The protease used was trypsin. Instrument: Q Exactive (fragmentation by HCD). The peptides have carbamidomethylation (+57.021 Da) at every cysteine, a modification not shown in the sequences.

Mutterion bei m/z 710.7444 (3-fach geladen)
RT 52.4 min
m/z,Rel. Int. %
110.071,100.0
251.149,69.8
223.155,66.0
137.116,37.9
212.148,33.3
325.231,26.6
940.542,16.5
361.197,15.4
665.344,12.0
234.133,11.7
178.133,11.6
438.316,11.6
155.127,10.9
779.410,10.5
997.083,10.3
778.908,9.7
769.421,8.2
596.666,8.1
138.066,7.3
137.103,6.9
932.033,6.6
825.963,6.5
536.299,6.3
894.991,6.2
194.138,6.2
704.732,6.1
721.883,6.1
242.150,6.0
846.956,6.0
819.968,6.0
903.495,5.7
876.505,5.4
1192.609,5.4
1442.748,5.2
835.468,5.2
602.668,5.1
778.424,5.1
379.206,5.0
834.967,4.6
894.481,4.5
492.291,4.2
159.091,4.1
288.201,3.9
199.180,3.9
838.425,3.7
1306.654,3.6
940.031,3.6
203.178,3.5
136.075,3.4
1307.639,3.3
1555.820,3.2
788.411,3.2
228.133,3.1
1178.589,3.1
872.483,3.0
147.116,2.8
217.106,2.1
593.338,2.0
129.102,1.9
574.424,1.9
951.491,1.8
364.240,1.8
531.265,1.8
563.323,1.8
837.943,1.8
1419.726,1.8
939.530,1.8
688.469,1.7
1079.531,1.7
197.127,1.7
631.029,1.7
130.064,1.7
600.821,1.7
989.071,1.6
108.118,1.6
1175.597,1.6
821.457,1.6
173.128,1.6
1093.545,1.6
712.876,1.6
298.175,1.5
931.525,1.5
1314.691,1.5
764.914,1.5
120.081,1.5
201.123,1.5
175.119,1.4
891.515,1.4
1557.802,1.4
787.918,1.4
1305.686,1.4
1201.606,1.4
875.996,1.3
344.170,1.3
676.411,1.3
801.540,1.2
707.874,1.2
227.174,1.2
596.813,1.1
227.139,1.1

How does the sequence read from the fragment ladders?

Precursor neutral mass is 2129.211 Da (m/z 710.7444, charge state 3+).

The y series goes from the C-terminus, and its starting value is water plus a proton (19.018):
y1 155.127: +136.109 = K(+8.01)
y2 212.148: +57.021 = G
y3 325.231: +113.083 = L/I
y4 438.316: +113.085 = L/I
y5 574.424: +136.108 = K(+8.01)
y6 688.469: +114.045 = N
y7 801.540: +113.071 = L/I
From the end of the y ladder to the whole peptide (MH+): 1328.68 = an unassigned stretch

b series from the N-terminal end, starting value H+ (1.007):
b2 251.149: +250.142 = maybe H + L/I; order not shown
b3 379.206: +128.057 = Q
b4 492.291: +113.085 = L/I
b5 563.323: +71.032 = A
b6 676.411: +113.088 = L/I
b? 1442.748: +766.337 = an unassigned stretch

Given the precursor mass, the b ion at 676.411 and the y ion at 801.540 break bonds that are 653.27 apart: an unassigned stretch

Sequence with mass gaps: <gap 250.142>QLAL<gap 653.27>LNK[Label:13C(6)15N(2)]LLGK[Label:13C(6)15N(2)]. Any L could be I.

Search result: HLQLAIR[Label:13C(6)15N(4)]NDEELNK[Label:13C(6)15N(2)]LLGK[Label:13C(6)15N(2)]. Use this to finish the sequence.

The gap of 250.142 is HL, calculated 250.143.
The gap of 653.27 is R[Label:13C(6)15N(4)]NDEE, calculated 653.264.
Whole peptide: calculated 2129.217 Da, measured 2129.211.

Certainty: near certain, 99%
Fragment ions: imm(H) 110.071 | y1-H2O 137.116 | y1 155.127 | y2-H2O 194.138 | int LL-CO 199.180 | y2 212.148 | a2 223.155 | int LL 227.174 | int LN 228.133 | int LQ 242.150 | b2 251.149 | y3 325.231 | b3-H2O 361.197 | int LNK[Label:13C(6)15N(2)] 364.240 | b3 379.206 | y4 438.316 | b4 492.291 | b9++ 536.299 | b5 563.323 | y5 574.424 | b10++ 600.821 | b11++ 665.344 | b6 676.411 | y6 688.469 | prec-H2O+++ 704.732 | b12-H2O++ 712.876 | b12++ 721.883 | b13++ 778.908 | b13++ isotope 779.410 | y7 801.540 | y14++ 819.968 | b14-H2O++ 837.943 | b14++ 846.956 | y15++ 876.505 | b15-NH3++ 894.991 | b15++ 903.495 | y16-H2O++ 931.525 | y16-NH3++ 932.033 | b8-NH3 939.530 | y16++ 940.542 | y17++ 997.083 | b12 1442.748